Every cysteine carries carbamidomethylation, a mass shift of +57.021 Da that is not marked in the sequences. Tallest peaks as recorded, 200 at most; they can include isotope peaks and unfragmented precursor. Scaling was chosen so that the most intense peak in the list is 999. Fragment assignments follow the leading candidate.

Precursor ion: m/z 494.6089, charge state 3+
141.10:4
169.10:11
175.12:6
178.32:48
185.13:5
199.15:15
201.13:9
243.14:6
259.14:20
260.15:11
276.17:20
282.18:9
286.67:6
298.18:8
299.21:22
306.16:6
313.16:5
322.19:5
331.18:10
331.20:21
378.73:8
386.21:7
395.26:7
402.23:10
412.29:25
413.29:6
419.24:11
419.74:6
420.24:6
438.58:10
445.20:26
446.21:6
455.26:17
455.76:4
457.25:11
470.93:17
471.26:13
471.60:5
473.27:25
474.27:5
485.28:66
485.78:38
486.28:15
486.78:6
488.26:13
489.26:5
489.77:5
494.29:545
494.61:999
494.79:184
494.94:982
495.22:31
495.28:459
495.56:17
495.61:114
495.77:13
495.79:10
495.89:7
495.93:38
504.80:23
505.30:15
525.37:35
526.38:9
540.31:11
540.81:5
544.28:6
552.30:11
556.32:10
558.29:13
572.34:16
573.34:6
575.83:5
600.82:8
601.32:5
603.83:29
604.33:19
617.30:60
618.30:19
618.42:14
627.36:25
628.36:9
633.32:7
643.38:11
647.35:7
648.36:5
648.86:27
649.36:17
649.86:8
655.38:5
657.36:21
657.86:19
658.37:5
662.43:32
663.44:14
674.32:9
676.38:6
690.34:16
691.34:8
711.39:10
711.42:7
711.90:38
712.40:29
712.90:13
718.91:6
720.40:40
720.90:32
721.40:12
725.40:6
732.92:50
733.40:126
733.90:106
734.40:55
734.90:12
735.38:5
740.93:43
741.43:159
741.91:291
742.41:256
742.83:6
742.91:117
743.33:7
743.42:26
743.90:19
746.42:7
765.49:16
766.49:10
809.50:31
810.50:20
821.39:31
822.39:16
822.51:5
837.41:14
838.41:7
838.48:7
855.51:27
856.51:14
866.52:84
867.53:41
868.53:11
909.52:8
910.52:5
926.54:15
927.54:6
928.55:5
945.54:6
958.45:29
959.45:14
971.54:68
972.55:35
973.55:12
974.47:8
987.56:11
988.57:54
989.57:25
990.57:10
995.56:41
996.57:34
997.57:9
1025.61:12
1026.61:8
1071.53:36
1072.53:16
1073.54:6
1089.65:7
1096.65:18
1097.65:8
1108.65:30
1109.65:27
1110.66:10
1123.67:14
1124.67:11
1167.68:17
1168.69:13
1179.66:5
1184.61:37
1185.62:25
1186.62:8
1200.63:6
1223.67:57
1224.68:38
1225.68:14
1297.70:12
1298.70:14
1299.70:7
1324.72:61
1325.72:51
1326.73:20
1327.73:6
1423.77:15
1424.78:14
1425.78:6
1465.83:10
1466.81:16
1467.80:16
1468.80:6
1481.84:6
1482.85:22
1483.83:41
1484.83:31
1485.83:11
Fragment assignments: 141.10 [a2], 169.10 [b2], 175.12 [y1], 259.14 [y2-NH3], 260.15 [z2], 276.17 [y2], 282.18 [b3], 299.21 [c3], 395.26 [b4], 412.29 [c4], 413.29 [c4 13C], 438.58 [y11+++], 470.93 [y12+++], 471.26 [y12+++ 13C], 471.60 [y12+++ 13C2], 488.26 [z4], 489.26 [z4+H], 489.77 [b9++], 494.61 [precursor+++], 494.94 [precursor+++ 13C], 495.28 [precursor+++ 13C2], 495.61 [precursor+++ 13C3], 525.37 [c5], 526.38 [c5 13C], 544.28 [y9++], 600.82 [y10++], 601.32 [y10++ 13C], 603.83 [b11++], 604.33 [b11++ 13C], 617.30 [z5], 618.30 [z5+H], 633.32 [y5], 657.36 [y11++], 657.86 [y11++ 13C], 658.37 [y11++ 13C2], 662.43 [c6], 663.44 [c6 13C], 674.32 [z6], 690.34 [y6], 691.34 [y6 13C], 809.50 [c7], 810.50 [c7 13C], 821.39 [z7], 822.39 [z7+H], 837.41 [y7], 838.41 [y7 13C], 866.52 [c8], 867.53 [c8 13C], 868.53 [c8 13C2], 958.45 [z8], 959.45 [z8+H], 974.47 [y8], 995.56 [c9], 996.57 [c9 13C], 997.57 [c9 13C2], 1071.53 [z9], 1072.53 [z9+H], 1073.54 [z9+H 13C], 1108.65 [c10], 1109.65 [c10 13C], 1110.66 [c10 13C2], 1184.61 [z10], 1185.62 [z10+H], 1186.62 [z10+H 13C], 1200.63 [y10], 1223.67 [c11], 1224.68 [c11 13C], 1225.68 [c11 13C2], 1297.70 [z11], 1298.70 [z11+H], 1299.70 [z11+H 13C], 1324.72 [c12], 1325.72 [c12 13C], 1326.73 [c12 13C2], 1327.73 [c12 13C3]
Best hit: APILLHFGELDTR (almost certain, 99%)
Modifications: none | Monoisotopic mass: 1480.8038 Da | Precursor mass error: +0.7 ppm | Bond coverage: 12 of 12 | Measured neutral mass: 1480.805 Da

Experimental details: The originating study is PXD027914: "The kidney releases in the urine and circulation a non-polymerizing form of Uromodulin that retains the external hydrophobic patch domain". Recorded for this sample: organism: Homo sapiens; method: Orbitrap Fusion Lumos, trypsin digest, EThcD. The proteins had been digested by trypsin. The method of fragmentation was EThcD.